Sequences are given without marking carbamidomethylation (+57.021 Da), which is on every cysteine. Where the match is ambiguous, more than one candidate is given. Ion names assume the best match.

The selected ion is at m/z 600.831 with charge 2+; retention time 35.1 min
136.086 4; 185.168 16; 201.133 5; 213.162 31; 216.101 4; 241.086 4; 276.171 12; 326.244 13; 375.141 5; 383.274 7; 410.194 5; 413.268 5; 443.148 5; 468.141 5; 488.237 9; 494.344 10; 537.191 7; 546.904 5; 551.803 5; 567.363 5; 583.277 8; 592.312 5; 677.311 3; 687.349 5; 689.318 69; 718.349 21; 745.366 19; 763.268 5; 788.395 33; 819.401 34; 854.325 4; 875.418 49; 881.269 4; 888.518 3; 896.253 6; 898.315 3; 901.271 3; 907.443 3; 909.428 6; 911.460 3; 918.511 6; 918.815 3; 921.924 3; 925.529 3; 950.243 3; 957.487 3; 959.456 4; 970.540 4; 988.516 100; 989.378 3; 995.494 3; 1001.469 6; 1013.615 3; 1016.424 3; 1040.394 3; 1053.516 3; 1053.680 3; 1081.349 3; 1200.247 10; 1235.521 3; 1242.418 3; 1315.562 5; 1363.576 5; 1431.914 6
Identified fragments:
y2: 276.171
y4: 488.237
y6: 689.318
y7: 788.395
y8: 875.418
y9: 988.516
b2: 213.162
b3: 326.244
b4: 413.268
a2: 185.168
precursor-NH3++: 592.312
Sequence: VILSVSNPDTR
Match confidence: high, 99%
Molecular formula: C51H89N15O18
Matched intensity: 54%
Bonds covered: 6 of 10
Order taken from the database: V1-I2, S6-N7, P8-D9, T10-R11

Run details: Sample species: Gossypium hirsutum. The study developed an alkaline extraction with an acidified ethanol gossypol-removal step to make a cottonseed meal protein isolate fit for human food. Label-free shotgun proteomics compared the isolate before and after gossypol removal, with three biological replicates each. Digestibility fractions from an in vitro pepsin and trypsin/chymotrypsin assay were also profiled. Digestion was done with trypsin. Mass spectrometer: TripleTOF 6600.